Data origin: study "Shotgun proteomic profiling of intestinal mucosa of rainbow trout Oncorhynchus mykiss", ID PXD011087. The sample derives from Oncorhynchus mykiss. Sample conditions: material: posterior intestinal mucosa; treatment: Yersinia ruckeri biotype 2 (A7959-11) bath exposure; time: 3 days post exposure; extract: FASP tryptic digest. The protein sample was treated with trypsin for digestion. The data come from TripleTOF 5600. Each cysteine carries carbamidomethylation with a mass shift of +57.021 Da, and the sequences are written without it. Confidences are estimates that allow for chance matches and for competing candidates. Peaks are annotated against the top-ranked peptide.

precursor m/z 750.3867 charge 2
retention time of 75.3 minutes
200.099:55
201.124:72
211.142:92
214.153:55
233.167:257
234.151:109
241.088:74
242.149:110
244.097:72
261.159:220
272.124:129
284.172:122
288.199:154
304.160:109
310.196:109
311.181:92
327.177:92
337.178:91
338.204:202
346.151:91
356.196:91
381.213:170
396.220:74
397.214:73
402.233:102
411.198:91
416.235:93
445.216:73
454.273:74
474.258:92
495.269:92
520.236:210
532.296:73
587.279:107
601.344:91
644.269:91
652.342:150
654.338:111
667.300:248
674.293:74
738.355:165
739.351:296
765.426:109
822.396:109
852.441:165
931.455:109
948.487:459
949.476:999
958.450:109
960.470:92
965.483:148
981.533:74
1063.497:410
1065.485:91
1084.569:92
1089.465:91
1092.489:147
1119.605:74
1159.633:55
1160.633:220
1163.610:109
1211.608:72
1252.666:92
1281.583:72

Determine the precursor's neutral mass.
By the relation M = (m/z − 1.00728) × 2, M is 1498.759 Da.

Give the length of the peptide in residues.
Length: 13 residues.

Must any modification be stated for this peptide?
Yes. Mods: cyclisation to pyroglutamate on the N-terminus.

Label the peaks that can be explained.
948.487 (y8), 1063.497 (y9), 667.300 (y5), 520.236 (y4), 338.204 (b3), 738.355 (y6), 304.160 (y2), 931.455 (y8-NH3)

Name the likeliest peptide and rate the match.
(-17.03)-QIIVDPLAFSEER (confident)

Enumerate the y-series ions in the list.
y2, y4, y5, y6, y8 and y9.

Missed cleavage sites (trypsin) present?
No, none.

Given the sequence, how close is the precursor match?
Theoretical m/z 750.3907; mass error -5.3 ppm.

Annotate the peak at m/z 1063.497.
m/z 1063.497 is labelled y9, which refers to the last 9 residues (DPLAFSEER), charge 1+.